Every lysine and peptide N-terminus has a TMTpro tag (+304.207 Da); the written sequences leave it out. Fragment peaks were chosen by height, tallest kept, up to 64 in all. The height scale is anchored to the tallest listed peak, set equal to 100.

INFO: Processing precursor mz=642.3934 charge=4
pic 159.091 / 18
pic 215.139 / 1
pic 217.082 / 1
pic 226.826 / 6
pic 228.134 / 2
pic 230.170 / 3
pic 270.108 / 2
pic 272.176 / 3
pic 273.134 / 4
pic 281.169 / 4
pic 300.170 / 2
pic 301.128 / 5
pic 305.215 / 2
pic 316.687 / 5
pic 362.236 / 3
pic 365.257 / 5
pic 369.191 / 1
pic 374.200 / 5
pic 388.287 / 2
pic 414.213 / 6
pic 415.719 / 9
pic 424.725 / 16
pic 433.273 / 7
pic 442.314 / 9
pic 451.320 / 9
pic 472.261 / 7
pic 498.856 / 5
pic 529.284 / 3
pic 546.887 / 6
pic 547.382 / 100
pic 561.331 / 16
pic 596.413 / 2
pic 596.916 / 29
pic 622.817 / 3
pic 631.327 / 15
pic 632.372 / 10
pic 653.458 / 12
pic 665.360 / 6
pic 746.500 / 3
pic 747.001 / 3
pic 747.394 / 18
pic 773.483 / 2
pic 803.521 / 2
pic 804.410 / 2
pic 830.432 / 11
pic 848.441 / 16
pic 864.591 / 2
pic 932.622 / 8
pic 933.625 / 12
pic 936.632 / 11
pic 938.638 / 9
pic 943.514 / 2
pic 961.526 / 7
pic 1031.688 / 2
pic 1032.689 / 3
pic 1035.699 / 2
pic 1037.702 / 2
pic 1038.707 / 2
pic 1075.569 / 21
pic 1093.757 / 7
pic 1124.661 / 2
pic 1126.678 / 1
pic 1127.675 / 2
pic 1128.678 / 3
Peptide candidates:
  GAQADTLNWLVPLKK - very high
Modified residues: only the fixed ones
Precursor mass error: -0.8 ppm
Intensity explained: 68%
Bonds covered: 14 of 14
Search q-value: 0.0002
Protein's organism: Bdellovibrio bacteriovorus
Order not shown by the fragments: none
Peak identities: {"y4++": 547.38, "y5++": 596.92, "b8": 1075.57, "imm W": 159.09, "b5": 747.39, "b6": 848.44, "b3": 561.33, "y6++": 653.46, "b6-H2O": 830.43, "b4": 632.37, "y2++": 442.31, "y1": 451.32, "b7": 961.53, "b2": 433.27, "y4": 1093.76, "internal LNW": 414.21, "y3++": 498.86, "internal NW": 301.13, "y4+++": 365.26, "internal NW-CO": 273.13, "y7++ iso1": 747.00, "b1": 362.24, "y7++": 746.50, "internal WL-CO": 272.18, "intact tag": 305.22, "internal WL": 300.17, "internal LN": 228.13, "b7-H2O": 943.51, "y8++": 803.52, "internal TL": 215.14, "internal DT": 217.08}

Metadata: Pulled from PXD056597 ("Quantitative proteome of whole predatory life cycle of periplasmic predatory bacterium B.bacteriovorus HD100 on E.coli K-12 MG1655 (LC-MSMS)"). Sample from Bdellovibrio bacteriovorus HD100. Sample conditions: strain: HD100 and K-12 MG1655; material: cell pellet; genotype: wild type; medium: Ca/HEPES buffer. The protease used was trypsin. For these measurements the instrument was Orbitrap Fusion Lumos.